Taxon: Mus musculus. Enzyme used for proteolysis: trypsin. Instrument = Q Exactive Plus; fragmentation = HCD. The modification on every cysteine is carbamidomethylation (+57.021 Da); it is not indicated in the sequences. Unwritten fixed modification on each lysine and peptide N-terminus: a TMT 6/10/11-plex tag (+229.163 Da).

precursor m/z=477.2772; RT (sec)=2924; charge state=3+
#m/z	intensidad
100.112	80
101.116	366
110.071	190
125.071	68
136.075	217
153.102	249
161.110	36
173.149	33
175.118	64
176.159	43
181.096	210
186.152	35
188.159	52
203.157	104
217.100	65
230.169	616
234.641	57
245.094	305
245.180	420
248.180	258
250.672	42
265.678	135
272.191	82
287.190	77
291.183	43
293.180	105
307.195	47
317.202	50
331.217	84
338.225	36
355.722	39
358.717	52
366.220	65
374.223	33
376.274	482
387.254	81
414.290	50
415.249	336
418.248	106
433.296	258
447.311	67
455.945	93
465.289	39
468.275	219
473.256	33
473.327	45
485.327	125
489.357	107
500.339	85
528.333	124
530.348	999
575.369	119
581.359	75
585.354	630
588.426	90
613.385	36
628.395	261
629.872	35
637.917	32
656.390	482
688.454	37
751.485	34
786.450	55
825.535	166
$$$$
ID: GQIGAPM[Oxidation]PGK
Assignment confidence: high
Formula: C57[13C]8H110N14[15N]2O17S
Monoisotopic mass: 1428.8165 Da
Cleavages seen: 8 of 9
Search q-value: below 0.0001
Residues the ladder does not order: P6-M7
Annotation:
530.348: y3
585.354: b4
230.169: cleaved tag
376.274: y1
656.390: b5
415.249: b2
628.395: a5
433.296: y2
265.678: y3++
528.333: b3
455.945: p-CH4SO+++
500.339: a3
387.254: a2
287.190: b1
613.385: y4-CH4SO